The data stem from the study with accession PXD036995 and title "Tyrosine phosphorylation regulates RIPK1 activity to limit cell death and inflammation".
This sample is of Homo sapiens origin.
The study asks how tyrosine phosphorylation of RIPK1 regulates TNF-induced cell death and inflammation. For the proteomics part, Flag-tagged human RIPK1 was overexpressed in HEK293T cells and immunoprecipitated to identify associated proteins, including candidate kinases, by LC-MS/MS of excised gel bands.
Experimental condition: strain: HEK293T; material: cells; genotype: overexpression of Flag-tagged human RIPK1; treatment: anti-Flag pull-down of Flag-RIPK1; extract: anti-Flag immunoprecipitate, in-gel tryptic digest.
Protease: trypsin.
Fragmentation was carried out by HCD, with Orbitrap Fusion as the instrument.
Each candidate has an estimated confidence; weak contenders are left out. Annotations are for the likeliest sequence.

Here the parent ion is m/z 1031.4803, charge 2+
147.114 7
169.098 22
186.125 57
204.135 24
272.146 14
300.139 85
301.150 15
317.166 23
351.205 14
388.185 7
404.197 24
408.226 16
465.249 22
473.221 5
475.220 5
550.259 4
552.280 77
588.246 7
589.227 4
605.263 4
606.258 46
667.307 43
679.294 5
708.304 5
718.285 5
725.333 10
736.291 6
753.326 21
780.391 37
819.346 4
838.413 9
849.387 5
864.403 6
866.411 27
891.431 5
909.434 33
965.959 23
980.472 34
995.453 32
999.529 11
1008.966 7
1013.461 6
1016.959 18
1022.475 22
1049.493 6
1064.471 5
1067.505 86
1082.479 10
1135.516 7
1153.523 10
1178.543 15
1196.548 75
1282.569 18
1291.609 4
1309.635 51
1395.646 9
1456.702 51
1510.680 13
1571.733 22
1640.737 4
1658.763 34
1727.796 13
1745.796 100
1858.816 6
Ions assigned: y1 = 147.11; y2-H2O = 186.13; y2 = 204.14; b2-NH3 = 300.14; b2 = 317.17; y3 = 351.21; b3 = 404.20; y4 = 408.23; y5 = 465.25; b4-H2O = 473.22; internal K[Carbamidomethyl]SSD = 475.22; y6 = 552.28; b5-H2O = 588.25; b5-NH3 = 589.23; b5 = 606.26; y7 = 667.31; a6 = 725.33; b6 = 753.33; y8 = 780.39; a7 = 838.41; b7-NH3 = 849.39; y17-H2O 2+ = 864.40; b7 = 866.41; y9-H2O = 891.43; y9 = 909.43; y18 2+ = 965.96; y10 = 980.47; b8 = 995.45; precursor-H2O 2+ = 1022.48; y11-H2O = 1049.49; b9-H2O = 1064.47; y11 = 1067.51; b9 = 1082.48; b10-H2O = 1135.52; b10 = 1153.52; y12-H2O = 1178.54; y12 = 1196.55; b11 = 1282.57; y13 = 1309.64; b12 = 1395.65; y14 = 1456.70; b13 = 1510.68; y15 = 1571.73; y16-H2O = 1640.74; y16 = 1658.76; y17-H2O = 1727.80; y17 = 1745.80; b17 = 1858.82
Candidates:
1. MK[Carbamidomethyl]SSDFLESAELDSGGFGK, 70%
2. [Carbamidomethyl]-MKSSDFLESAELDSGGFGK, 5%
Observed mass: 2060.946 Da